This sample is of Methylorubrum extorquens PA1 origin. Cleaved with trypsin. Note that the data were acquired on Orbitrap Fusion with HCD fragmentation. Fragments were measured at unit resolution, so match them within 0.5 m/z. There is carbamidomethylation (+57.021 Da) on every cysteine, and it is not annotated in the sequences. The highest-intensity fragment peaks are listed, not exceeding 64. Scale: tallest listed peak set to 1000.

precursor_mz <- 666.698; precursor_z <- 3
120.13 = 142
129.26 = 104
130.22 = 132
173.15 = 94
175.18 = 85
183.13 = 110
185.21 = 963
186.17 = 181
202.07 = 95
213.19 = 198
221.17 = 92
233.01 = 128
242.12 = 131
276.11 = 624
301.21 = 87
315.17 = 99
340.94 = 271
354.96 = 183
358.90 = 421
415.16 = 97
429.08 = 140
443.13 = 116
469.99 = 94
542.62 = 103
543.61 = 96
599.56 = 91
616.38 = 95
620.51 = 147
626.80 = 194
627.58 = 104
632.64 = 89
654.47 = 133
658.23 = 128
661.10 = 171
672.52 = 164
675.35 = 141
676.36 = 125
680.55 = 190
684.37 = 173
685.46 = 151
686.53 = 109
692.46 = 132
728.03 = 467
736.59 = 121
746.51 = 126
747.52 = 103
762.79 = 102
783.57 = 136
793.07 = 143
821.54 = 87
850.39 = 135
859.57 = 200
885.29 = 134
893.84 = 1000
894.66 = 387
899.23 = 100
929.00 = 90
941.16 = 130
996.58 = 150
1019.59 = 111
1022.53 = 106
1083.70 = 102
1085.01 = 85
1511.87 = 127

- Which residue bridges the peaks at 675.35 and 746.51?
  They sit 71.16 apart, and that matches alanine (A) (residue mass 71.04).

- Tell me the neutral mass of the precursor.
  1997.072 Da, the result of (m/z minus 1.00728) times 3.

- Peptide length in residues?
  Number of residues: 18.

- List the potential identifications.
  * LVSNLQLFSHLANIGDTR (confident, 99%)

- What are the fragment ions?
  175.18 y(1)
276.11 y(2)
675.35 y(6)
746.51 y(7)
859.57 y(8)
996.58 y(9)
1083.70 y(10)
542.62 y(10)++
672.52 y(12)++
736.59 y(13)++
793.07 y(14)++
850.39 y(15)++
893.84 y(16)++
213.19 b(2)
626.80 b(11)++
185.21 a(2)
661.10 precursor-H2O+++
120.13 imm F

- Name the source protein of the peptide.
  O-acetylhomoserine aminocarboxypropyltransferase (KEC54_14375, A0AAX3W9S2), residues 358 to 375.

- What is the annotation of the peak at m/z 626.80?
  The m/z 626.80 peak is b(11)++, meaning the first 11 residues (LVSNLQLFSHL), charge 2+.

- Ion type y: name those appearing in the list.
  y1, y2, y6, y7, y8, y9, y10, y12, y13, y14, y15 and y16.

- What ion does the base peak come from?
  Identity of m/z 893.84: y(16)++ - the last 16 residues (SNLQLFSHLANIGDTR), charge 2+.